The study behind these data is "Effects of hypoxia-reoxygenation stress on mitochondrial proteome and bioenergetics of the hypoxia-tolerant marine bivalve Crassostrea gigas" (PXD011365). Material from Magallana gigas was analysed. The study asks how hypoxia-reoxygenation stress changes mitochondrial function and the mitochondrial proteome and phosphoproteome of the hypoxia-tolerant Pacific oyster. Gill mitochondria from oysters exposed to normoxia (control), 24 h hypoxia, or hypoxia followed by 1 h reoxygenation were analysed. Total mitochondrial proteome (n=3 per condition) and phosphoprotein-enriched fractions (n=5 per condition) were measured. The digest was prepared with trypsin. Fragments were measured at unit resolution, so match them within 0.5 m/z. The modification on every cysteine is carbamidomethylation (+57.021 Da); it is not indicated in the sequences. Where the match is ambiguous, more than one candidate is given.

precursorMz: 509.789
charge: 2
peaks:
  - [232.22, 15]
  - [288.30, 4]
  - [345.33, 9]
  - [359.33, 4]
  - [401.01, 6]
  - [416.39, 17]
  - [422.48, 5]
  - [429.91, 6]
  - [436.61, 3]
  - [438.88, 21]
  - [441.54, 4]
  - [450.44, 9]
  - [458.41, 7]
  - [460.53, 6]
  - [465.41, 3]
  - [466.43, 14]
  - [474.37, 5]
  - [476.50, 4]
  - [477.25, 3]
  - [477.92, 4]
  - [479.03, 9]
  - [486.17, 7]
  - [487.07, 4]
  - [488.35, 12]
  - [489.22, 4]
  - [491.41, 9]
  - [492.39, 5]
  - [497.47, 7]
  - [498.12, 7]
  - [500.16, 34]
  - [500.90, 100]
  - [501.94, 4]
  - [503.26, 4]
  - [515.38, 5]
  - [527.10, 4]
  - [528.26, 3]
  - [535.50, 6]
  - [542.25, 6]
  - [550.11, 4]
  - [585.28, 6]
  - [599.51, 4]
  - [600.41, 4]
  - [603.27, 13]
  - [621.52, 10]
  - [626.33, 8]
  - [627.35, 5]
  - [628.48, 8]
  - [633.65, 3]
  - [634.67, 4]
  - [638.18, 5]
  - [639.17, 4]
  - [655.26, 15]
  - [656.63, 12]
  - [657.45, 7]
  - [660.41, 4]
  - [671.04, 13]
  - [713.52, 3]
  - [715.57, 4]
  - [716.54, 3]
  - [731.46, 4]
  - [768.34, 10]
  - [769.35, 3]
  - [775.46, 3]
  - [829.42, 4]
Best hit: AATM[Oxidation]LVGALR [99%]
Modifications: oxidation on M4 | Molecular formula: C43H79N13O13S | Matched intensity: 35% | Cleavages seen: 7 of 9 | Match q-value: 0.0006 | Precursor neutral mass: 1017.563 Da
Explained peaks: {"288.30": "y2", "359.33": "y3", "416.39": "y4", "515.38": "y5", "628.48": "y6", "775.46": "y7", "438.88": "y8^2+", "603.27": "b6", "660.41": "b7", "731.46": "b8", "585.28": "b6-18", "500.90": "p-18^2+"}